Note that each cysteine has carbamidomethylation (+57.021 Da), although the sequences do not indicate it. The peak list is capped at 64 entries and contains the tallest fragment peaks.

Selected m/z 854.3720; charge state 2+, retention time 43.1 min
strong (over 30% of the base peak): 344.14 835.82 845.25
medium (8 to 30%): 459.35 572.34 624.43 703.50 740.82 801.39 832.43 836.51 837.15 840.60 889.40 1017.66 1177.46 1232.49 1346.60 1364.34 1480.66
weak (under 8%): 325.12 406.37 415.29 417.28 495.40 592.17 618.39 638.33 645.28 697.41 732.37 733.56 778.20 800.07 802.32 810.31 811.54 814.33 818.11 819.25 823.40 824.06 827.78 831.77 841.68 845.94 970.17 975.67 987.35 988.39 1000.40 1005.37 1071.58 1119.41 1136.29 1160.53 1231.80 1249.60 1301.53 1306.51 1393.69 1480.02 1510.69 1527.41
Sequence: QVSSECQGEMLDYR(+6.02)
Reliability: 99%
Lower-ranked matches: -
Modified residues: a heavy SILAC label on R14 | Chemical formula: C62[13C]6H108N20O27S2 | Calculated mass: 1706.7335 Da | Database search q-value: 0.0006 | From protein: Golgi apparatus protein 1 (Glg1, Q61543) | Order taken from the database: Q1-V2, Y13-R14
Fragment annotation: 344.14 = y2; 459.35 = y3; 572.34 = y4; 697.41 = y11²⁺; 703.50 = y5; 740.82 = y12²⁺; 801.39 = b7-H2O; 814.33 = y6-H2O; 819.25 = b7; 832.43 = y6; 845.25 = parent-H2O²⁺; 889.40 = y7; 987.35 = b9-H2O; 988.39 = b9-NH3; 1000.40 = y8-NH3; 1005.37 = b9; 1017.66 = y8; 1119.41 = b10-NH3; 1136.29 = b10; 1160.53 = y9-NH3; 1177.46 = y9; 1232.49 = b11-NH3; 1249.60 = b11; 1306.51 = y10; 1346.60 = b12-H2O; 1364.34 = b12; 1393.69 = y11; 1480.66 = y12; 1510.69 = b13-NH3

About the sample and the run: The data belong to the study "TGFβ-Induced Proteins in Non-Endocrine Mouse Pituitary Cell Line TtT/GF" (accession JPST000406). The analysed material came from Mus musculus. Conditions of this sample: strain: TtT/GF; material: cultured cells; silac mix: vehicle (light) and SB431542 TGFβ receptor I inhibitor (heavy); fraction: fraction 2. The proteins underwent trypsin digestion. Instrument | LTQ Orbitrap. Fragment tolerance: 0.5 m/z.